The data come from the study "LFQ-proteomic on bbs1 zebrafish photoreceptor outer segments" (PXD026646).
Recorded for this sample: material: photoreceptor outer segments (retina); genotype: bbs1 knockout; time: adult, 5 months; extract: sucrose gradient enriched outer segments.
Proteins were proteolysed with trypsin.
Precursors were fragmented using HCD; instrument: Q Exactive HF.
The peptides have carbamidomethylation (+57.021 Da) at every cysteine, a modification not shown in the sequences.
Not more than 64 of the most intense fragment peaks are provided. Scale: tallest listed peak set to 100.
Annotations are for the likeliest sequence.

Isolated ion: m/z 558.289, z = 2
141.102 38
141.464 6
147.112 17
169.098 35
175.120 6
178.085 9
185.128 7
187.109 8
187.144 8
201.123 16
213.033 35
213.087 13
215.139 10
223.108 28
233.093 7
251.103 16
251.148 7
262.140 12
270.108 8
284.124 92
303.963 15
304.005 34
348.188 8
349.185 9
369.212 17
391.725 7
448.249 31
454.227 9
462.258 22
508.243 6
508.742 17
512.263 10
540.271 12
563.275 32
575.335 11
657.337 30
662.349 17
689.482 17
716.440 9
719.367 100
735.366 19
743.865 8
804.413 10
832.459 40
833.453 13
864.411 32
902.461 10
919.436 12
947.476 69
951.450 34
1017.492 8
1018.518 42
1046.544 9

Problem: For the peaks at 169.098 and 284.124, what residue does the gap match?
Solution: The gap amounts to 115.026; the matching residue is aspartate (D) at residue mass 115.027.

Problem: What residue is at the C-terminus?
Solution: It is arginine (R).

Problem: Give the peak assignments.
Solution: 175.12 y(1); 349.19 y(3); 448.25 y(4); 563.28 y(5); 662.35 y(6); 719.37 y(7); 832.46 y(8); 947.48 y(9); 1018.52 y(10); 169.10 b(2); 284.12 b(3); 454.23 b(5); 141.10 a(2); 187.11 internal VS

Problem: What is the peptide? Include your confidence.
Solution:
  PADLGVDVSSR: confident